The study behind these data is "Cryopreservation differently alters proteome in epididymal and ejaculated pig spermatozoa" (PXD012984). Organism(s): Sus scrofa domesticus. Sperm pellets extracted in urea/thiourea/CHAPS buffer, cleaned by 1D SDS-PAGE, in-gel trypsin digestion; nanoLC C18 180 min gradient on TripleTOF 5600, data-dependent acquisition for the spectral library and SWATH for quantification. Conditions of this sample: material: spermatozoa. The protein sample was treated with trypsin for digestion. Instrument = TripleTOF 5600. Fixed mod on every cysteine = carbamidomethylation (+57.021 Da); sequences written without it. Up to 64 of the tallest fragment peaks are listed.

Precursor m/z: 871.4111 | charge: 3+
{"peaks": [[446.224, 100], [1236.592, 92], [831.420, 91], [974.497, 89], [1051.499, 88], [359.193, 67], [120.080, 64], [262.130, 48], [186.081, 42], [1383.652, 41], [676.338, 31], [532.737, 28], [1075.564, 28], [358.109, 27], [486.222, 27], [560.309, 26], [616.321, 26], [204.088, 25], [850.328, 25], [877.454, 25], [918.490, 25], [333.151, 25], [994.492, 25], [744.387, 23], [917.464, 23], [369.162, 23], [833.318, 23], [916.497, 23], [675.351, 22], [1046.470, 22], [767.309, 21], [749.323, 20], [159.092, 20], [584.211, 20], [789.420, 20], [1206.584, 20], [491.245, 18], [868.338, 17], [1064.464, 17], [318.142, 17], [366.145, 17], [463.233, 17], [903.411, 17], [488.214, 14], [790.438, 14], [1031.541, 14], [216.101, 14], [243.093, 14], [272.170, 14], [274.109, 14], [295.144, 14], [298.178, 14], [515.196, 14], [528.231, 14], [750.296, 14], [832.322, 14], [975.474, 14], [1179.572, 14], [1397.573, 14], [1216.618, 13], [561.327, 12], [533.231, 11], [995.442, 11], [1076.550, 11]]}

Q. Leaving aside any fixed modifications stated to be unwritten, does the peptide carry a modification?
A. Modifications to report: none.

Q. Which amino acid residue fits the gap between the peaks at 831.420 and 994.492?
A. Measured gap 163.072 versus residue mass 163.063: a match to tyrosine (Y).

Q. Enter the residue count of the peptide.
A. Length: 24 residues.

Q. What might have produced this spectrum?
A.
- QMDASSFTLTFFGQGYSQGLSPDK, probability 0.90

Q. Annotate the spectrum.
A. 359.193 [y3 +PDK]; 446.224 [y4 +S]; 616.321 [y6 +GL]; 744.387 [y7 +Q]; 831.420 [y8 +S]; 994.492 [y9 +Y]; 1051.499 [y10 +G]; 1179.572 [y11 +Q]; 1236.592 [y12 +G]; 1383.652 [y13 +F]; 767.309 [b7]; 868.338 [b8 +T]; 358.109 [b3-17]; 515.196 [b5-18]; 850.328 [b8-18]; 1064.464 [b10-18]; 295.144 [int(FF)]; 298.178 [int(LSP)]; 120.080 [Imm-F]

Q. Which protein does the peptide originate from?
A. Saccharopine dehydrogenase-like oxidoreductase (SCCPDH, A0A4X1T7E3), residues 330 to 353.